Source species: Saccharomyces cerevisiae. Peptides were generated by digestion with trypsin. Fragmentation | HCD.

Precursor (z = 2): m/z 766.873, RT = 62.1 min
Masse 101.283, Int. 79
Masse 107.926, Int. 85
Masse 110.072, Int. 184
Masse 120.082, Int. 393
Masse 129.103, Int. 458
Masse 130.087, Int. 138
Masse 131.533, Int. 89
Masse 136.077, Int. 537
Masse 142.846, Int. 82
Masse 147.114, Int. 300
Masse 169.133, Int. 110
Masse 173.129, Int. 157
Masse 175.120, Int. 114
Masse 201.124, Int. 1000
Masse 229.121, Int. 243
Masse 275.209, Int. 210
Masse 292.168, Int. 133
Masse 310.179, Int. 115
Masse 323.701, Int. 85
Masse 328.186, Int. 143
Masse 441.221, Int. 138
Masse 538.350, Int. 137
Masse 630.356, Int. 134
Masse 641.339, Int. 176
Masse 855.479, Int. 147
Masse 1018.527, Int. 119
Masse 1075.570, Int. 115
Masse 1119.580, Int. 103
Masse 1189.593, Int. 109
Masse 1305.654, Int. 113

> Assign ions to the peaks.
m/z 147.114: y(1)
m/z 310.179: y(2)
m/z 441.221: y(3)
m/z 641.339: y(5)
m/z 855.479: y(7)
m/z 1018.527: y(8)
m/z 1075.570: y(9)
m/z 1189.593: y(10)
m/z 229.121: b(2)
m/z 129.103: y(1)-H2O
m/z 130.087: y(1)-NH3
m/z 292.168: y(2)-H2O
m/z 201.124: a(2)
m/z 136.077: immonium Y

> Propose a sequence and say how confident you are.
DIDNGYTLSLMYK (confidence 0.99)

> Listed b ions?
b2.

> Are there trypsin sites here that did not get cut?
Missed sites: 0.